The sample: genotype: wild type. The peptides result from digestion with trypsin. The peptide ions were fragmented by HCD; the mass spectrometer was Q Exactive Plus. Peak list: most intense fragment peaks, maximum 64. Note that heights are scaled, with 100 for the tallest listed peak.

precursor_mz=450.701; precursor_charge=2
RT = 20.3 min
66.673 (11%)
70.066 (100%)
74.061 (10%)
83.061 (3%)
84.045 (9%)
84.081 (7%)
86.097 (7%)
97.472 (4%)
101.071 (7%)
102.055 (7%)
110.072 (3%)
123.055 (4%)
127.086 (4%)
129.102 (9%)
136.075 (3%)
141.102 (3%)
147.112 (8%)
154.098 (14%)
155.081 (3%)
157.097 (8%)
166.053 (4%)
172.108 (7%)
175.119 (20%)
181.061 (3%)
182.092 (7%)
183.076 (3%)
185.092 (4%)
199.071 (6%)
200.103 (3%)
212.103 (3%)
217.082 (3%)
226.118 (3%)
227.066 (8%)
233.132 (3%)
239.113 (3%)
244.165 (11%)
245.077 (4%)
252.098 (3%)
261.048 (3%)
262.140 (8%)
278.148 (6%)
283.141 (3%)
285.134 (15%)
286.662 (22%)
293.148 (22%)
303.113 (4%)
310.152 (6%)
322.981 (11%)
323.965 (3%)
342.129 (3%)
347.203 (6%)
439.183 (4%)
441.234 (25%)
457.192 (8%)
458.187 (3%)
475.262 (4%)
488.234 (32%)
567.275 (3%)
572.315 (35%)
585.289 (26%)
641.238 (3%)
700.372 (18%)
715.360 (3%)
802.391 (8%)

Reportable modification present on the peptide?
Negative.

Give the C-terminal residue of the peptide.
Lysine (K).

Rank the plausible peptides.
EDAPPEDK
Certainty: 0.95

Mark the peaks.
immonium P 70.066
immonium E-H2O 84.045
immonium K-NH3 84.081
a1 102.055
y1-H2O 129.102
y1 147.112
a2 217.082
b2-H2O 227.066
b2 245.077
y2 262.140
y5(2+) 293.148
internal-PED 342.129
internal-PPED 439.183
y4 488.234
y5-H2O 567.275
y5 585.289
Likely co-fragmented peptide: QAGAPQATR (2+), giving y1 175.119, b2 200.103, y3 347.203, y4 475.262, y5 572.315, y7 700.372